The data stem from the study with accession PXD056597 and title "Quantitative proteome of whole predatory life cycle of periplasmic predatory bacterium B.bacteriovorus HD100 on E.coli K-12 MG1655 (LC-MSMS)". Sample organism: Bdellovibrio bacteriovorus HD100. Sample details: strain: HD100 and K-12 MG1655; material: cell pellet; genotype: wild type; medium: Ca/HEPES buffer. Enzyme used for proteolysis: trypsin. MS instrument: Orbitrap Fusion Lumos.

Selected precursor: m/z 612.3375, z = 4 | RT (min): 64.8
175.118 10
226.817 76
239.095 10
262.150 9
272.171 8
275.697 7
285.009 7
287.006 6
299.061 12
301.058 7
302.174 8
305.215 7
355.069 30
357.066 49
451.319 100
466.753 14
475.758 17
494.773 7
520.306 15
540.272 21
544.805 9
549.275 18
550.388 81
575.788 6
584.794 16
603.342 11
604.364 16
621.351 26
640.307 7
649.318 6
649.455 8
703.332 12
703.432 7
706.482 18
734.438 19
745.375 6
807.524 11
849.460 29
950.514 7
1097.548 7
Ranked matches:
  (+304.21)-SQTLDTM(+15.99)AEGSVVTGVVK(+304.21) (high, 99%)
Chemical formula: C92[13C]14H182N22[15N]4O36S; Precursor error: -3.0 ppm; Explained intensity: 47%; Cleavages seen: 11 of 17; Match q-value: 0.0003; Protein: Small ribosomal subunit protein bS1 (rpsA, Q6MP05); Position in protein: 216-233; Protein's organism: Bdellovibrio bacteriovorus
Peak labels:
y2++	275.697
intact tag	305.215
y1	451.319
b2	520.306
y2	550.388
b3-H2O	603.342
b3	621.351
y3	649.455
y4	706.482
b4	734.438
y5	807.524
b5	849.460
b6	950.514
b7	1097.548